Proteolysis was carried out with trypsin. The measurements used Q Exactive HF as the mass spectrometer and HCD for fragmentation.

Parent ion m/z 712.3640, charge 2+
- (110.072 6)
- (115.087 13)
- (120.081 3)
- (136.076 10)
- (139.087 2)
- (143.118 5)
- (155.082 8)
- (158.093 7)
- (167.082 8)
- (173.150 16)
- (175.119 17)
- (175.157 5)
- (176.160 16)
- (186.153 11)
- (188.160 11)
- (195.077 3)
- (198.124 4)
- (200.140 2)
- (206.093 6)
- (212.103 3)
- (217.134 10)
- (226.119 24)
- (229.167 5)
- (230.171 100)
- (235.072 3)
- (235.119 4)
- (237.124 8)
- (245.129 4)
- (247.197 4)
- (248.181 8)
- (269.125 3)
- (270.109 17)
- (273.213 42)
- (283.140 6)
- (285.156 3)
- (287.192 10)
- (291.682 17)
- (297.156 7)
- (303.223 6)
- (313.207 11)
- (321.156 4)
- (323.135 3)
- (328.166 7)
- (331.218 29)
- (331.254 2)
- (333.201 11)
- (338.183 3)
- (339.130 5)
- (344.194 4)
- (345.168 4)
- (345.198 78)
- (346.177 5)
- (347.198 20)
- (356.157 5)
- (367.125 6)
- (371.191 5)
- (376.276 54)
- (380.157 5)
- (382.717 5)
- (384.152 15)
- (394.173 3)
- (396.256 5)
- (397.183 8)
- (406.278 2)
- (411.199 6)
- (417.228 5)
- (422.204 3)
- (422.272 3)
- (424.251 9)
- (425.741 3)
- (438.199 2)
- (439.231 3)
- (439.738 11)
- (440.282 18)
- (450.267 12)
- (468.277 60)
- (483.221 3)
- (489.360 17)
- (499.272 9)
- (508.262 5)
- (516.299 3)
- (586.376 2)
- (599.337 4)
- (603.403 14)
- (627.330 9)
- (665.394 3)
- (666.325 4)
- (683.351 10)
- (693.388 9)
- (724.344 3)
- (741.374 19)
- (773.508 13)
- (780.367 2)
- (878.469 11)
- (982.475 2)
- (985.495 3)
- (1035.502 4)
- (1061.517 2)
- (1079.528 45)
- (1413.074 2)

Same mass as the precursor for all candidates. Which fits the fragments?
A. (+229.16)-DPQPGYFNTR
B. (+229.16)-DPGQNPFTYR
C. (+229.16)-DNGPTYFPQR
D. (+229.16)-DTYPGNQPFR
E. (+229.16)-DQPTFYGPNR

(+229.16)-DPGQNPFTYR, candidate B.

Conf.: secure, 99%
Fragment ions: 120.081 is immonium F | 136.076 is immonium Y | 158.093 is y1-NH3 | 175.119 is y1 | 230.171 is whole tag | 283.140 is int. PGQ | 321.156 is y2-NH3 | 328.166 is int. PFT-H2O | 338.183 is y2 | 345.198 is b1 | 346.177 is int. PFT | 397.183 is int. PGQN | 422.204 is y3-NH3 | 439.231 is y3 | 499.272 is b3 | 599.337 is a4 | 627.330 is b4 | 666.325 is y5-NH3 | 683.351 is y5 | 724.344 is b5-NH3 | 741.374 is b5 | 780.367 is y6-NH3 | 982.475 is y8 | 985.495 is b7 | 1061.517 is y9-H2O | 1079.528 is y9
Apparently also in the isolation window: (+229.16)-THPQANPGDNVGLNIK(+229.16) (3+, m/z 711.73): 376.276 is y1 | 468.277 is b2 | 489.360 is y2 | 603.403 is y3 | 693.388 is b4 | 773.508 is y5 | 878.469 is b6